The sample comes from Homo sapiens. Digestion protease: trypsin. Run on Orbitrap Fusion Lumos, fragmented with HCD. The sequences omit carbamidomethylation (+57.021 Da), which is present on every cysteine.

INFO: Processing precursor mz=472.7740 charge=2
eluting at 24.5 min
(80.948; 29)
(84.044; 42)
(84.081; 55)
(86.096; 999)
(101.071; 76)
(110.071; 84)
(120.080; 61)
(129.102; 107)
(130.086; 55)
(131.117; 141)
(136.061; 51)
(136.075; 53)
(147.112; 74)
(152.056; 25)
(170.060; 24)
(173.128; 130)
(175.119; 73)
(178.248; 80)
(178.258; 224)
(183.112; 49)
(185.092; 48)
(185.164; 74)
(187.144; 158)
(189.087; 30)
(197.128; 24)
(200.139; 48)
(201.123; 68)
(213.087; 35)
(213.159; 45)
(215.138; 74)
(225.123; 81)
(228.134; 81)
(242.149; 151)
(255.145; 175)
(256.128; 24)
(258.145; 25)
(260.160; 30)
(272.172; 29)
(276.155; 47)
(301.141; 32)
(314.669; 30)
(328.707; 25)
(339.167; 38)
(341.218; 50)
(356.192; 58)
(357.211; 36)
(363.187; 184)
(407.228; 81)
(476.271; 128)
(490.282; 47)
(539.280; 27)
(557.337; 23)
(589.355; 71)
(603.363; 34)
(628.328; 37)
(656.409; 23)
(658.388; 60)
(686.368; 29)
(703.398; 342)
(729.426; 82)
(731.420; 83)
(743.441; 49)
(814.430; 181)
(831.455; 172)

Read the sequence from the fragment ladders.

The 2+ precursor at m/z 472.7740 corresponds to a neutral mass of 943.533 Da.

From the C-terminus, the y series, with water plus one proton (19.018) as its origin:
y1 147.112: +128.094 = K
y2 276.155: +129.043 = E
y3 363.187: +87.032 = S
y4 476.271: +113.084 = L/I
y5 589.355: +113.084 = L/I
y6 703.398: +114.043 = N
y7 831.455: +128.057 = Q
How far from the last y ion to MH+? 113.09 = L/I

Take a proton (1.007) as the start and read the b series from the N-terminus:
b2 242.149: +241.142 = a gap consistent with L/I + Q
b3 356.192: +114.043 = N

The peptide in the match is IQNILSEK, at 943.534 Da by calculation. The mass differences alone cannot distinguish L from I.

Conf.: 99%
Marked peaks: 147.112 y1, 276.155 y2, 363.187 y3, 476.271 y4, 589.355 y5, 703.398 y6, 831.455 y7, 242.149 b2, 356.192 b3, 129.102 y1-H2O, 130.086 y1-NH3, 258.145 y2-H2O, 686.368 y6-NH3, 814.430 y7-NH3, 407.228 y7-H2O(2+), 225.123 b2-NH3, 339.167 b3-NH3, 173.128 int. LS-CO, 183.112 int. LS-H2O, 200.139 int. NI-CO, 201.123 int. LS, 228.134 int. NI, 341.218 int. NIL, 84.044 imm. E-H2O, 84.081 imm. K-NH3, 86.096 imm. L/I, 101.071 imm. Q